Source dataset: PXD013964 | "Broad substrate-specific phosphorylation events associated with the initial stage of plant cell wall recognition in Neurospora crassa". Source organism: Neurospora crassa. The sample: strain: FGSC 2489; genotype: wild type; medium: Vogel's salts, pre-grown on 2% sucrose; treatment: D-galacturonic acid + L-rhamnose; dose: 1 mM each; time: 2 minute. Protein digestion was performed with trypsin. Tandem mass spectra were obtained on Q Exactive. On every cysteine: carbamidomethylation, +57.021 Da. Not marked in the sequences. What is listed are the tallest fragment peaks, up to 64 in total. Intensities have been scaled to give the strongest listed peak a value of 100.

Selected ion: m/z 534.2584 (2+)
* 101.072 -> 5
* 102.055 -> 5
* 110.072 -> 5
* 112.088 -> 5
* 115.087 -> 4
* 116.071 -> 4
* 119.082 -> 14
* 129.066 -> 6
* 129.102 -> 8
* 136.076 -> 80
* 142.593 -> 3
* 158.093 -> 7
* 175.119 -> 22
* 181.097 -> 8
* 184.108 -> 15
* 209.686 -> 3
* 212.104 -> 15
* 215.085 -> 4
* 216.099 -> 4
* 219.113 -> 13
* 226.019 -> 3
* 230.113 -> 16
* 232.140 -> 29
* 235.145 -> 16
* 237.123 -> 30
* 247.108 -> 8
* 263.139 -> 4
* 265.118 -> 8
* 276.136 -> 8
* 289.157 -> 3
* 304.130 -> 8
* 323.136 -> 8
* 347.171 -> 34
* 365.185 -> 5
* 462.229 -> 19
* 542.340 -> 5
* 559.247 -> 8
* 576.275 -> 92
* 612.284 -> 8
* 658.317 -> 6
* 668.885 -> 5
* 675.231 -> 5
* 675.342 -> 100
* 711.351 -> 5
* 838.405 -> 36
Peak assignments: 175.119: y1 +R; 232.140: y2 +G; 462.229: y4 +TE; 576.275: y5 +N; 675.342: y6 +V; 838.405: y7 +Y; 129.066: b2 +AG; 230.113: b3 +T; 158.093: y1-NH3; 559.247: y5-NH3; 658.317: y6-NH3; 212.104: b3-H2O; 101.072: a2; 216.099: internal NT; 235.145: internal YV-CO; 237.123: internal TY-CO; 247.108: internal TY-H2O; 263.139: internal YV; 265.118: internal TY; 102.055: immonium E; 112.088: immonium R-NH3; 136.076: immonium Y
Best hit: AGTYVNTEGR (99%)
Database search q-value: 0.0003
Precursor neutral mass: 1066.502 Da